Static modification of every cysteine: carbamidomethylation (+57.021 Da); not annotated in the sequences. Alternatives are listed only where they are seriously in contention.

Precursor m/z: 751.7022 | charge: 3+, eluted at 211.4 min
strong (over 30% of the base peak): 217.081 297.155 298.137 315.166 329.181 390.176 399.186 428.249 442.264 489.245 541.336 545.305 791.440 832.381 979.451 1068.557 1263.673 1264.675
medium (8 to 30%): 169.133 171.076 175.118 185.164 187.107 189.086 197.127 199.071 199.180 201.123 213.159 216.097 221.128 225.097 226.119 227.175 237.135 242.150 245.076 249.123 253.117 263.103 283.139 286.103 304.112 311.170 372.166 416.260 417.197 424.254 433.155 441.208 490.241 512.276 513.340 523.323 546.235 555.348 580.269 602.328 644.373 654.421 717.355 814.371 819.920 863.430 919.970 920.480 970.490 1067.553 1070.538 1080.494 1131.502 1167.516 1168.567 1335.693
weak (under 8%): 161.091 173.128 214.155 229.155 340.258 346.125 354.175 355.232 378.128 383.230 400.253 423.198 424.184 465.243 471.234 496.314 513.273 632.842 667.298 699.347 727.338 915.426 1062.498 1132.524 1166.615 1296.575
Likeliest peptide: VSQLLLSTDESTFDDIVHSF (confidence 0.99)
Molecular formula: C100H153N23O36
Theoretical neutral mass: 2252.0849 Da
Intensity explained: 43%
Bonds covered: 14 of 19
Organism: Homo sapiens
Precursor neutral mass: 2252.085 Da
Order not fixed by the main ion series: V1-S2, S7-D9, E10-S11, S19-F20
Ions assigned: 253.12 y2 | 390.18 y3 | 489.25 y4 | 602.33 y5 | 717.36 y6 | 832.38 y7 | 979.45 y8 | 1080.49 y9 | 1296.58 y11 | 187.11 b2 | 315.17 b3 | 428.25 b4 | 541.34 b5 | 654.42 b6 | 372.17 y3-18 | 471.23 y4-18 | 699.35 y6-18 | 814.37 y7-18 | 297.16 b3-18 | 298.14 b3-17 | 523.32 b5-18 | 1068.56 b10-18 | 400.25 a4 | 513.34 a5 | 286.10 int. STD-18 | 304.11 int. STD | 311.17 int. SQL-18 | 329.18 int. SQL | 340.26 int. LLL | 346.13 int. TDE | 355.23 int. QLL | 378.13 int. FDD | 417.20 int. LSTD | 433.16 int. STDE | 442.26 int. SQLL | 465.24 int. DIVH

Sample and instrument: organism=Homo sapiens. Conditions of this sample: material: cultured cells; medium: RPMI 1640 with 10% fetal calf serum. Fragmentation was done with HCD.